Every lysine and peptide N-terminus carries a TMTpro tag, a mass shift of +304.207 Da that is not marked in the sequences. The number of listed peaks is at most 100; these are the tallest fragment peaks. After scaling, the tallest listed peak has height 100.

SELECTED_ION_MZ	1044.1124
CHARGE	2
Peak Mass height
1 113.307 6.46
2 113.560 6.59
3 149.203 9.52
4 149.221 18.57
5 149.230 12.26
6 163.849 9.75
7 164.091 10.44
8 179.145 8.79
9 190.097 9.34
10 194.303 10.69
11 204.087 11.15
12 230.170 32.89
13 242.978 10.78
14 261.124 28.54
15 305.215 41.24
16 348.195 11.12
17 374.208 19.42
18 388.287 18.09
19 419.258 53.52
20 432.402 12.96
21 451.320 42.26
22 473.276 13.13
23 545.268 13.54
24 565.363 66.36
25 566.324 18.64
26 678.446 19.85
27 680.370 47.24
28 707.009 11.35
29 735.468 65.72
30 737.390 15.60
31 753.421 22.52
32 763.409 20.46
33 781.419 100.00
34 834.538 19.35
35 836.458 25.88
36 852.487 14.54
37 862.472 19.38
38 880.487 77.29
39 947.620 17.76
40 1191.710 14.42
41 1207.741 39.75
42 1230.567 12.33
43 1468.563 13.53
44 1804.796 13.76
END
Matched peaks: 261.124: PY internal | 305.215: whole tag | 374.208: PYI internal | 419.258: b1 | 451.320: y1 | 473.276: VPYI internal | 565.363: y2 | 566.324: b2 | 678.446: y3 | 680.370: b3 | 735.468: y4 | 753.421: a4 | 763.409: b4-H2O | 781.419: b4 | 834.538: y5 | 852.487: a5 | 862.472: b5-H2O | 880.487: b5 | 947.620: y6 | 1207.741: y8
Call: NFNTVPYIVGINK [confident, 99%]
Elemental formula: C85[13C]14H157N19[15N]4O25; Calculated monoisotopic mass: 2086.2072 Da; Cleavages seen: 11 of 12; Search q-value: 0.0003; Neutral mass: 2086.210 Da; Order not shown by the fragments: P6-Y7

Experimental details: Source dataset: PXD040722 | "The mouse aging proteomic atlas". The sample was obtained from Mus musculus. Sample conditions: strain: C57BL/6J; genotype: wild type; mixed in run: ages 6, 15, 24 and 30 months. The protein sample was treated with trypsin for digestion. Analysis was carried out on Orbitrap Fusion Lumos.